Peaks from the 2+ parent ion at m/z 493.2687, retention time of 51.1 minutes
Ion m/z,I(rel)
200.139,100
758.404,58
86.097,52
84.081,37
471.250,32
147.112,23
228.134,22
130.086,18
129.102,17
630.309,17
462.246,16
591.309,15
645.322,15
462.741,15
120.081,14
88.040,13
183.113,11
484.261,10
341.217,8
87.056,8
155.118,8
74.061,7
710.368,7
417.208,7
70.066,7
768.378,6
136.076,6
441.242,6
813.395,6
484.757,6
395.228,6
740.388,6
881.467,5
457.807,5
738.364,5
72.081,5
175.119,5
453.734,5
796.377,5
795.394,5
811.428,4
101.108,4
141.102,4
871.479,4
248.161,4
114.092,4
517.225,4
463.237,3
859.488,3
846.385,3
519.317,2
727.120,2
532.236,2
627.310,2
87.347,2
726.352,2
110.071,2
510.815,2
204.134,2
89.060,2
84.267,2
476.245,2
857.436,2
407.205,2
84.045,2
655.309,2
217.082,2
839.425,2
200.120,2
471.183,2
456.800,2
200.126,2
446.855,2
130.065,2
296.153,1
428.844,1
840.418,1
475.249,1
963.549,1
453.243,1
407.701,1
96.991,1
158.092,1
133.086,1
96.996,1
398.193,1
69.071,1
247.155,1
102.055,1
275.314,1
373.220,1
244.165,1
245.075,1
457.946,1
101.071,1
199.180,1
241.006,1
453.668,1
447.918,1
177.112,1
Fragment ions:
a2 200.139
y6 758.404
immonium L/I 86.097
immonium K-NH3 84.081
y1 147.112
b2 228.134
y1-NH3 130.086
y1-H2O 129.102
b5 591.309
y5 645.322
immonium F 120.081
parent-H2O++ 484.261
b3 341.217
a1 87.056
immonium T 74.061
parent-NH3++ 484.757
y3 395.228
y6-H2O 740.388
a7 811.428
immonium K 101.108
y2 248.161
y4 532.236
y5-H2O 627.310
b7 839.425
ID: NILIDFTK and a sodium ion in place of a proton (+21.982 Da), position not fixed by the fragments
Confidence in the match: highly likely

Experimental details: Taxon: Mus musculus. The digesting enzyme was trypsin. Spectra were recorded on Q Exactive using HCD fragmentation.